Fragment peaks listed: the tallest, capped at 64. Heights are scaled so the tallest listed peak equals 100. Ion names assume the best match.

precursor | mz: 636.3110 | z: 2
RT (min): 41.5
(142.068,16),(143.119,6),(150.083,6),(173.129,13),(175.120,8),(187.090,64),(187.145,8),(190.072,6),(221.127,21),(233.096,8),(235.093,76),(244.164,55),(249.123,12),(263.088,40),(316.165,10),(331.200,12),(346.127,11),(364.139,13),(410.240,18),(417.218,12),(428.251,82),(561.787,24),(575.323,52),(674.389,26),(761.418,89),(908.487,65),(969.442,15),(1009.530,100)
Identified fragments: 244.164 is y2; 331.200 is y3; 428.251 is y4; 575.323 is y5; 674.389 is y6; 761.418 is y7; 908.487 is y8; 1009.530 is y9; 263.088 is b2; 364.139 is b3; 410.240 is y4-18; 561.787 is y10-18^2+; 346.127 is b3-18; 235.093 is a2; 221.127 is internal TF-28; 233.096 is internal MT; 249.123 is internal TF
Leading candidate: MMTFSVFPSPK (confidence 0.99)
Mods: none; Molecular formula: C59H90N12O15S2; Precursor error: -1.2 ppm; Neutral mass: 1270.607 Da; Residues whose order the peaks leave open: P10-K11

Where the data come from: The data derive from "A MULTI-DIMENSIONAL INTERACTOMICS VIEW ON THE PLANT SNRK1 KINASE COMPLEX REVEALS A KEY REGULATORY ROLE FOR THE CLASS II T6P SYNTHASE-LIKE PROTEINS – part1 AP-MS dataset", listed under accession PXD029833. Source species: Arabidopsis thaliana. The proteins underwent trypsin digestion.